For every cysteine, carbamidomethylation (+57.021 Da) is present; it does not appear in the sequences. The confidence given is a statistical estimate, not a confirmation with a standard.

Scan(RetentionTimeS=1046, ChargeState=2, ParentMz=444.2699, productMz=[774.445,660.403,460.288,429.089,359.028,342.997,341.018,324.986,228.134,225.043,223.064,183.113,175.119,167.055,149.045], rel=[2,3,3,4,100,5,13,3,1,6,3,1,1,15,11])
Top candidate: LNSLTLAR (90%)
Chemical formula: C38H70N12O12; Monoisotopic mass: 886.5236 Da; Matched intensity: 6%; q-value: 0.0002; Species: Homo sapiens
Annotation: 175.119 y1 +R | 460.288 y4 +TLA | 660.403 y6 +SL | 774.445 y7 +N | 228.134 b2 +LN

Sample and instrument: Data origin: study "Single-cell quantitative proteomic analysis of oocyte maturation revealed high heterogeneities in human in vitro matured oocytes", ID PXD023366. Derived from Homo sapiens. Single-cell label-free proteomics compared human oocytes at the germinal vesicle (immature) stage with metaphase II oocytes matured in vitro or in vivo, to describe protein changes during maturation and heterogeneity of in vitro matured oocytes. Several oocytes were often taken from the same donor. Experimental condition: material: oocyte (single cell); time: metaphase II; treatment: in vitro maturation. Protein digestion was performed with trypsin. Peptides were fragmented with HCD and the spectra were recorded on Q Exactive HF.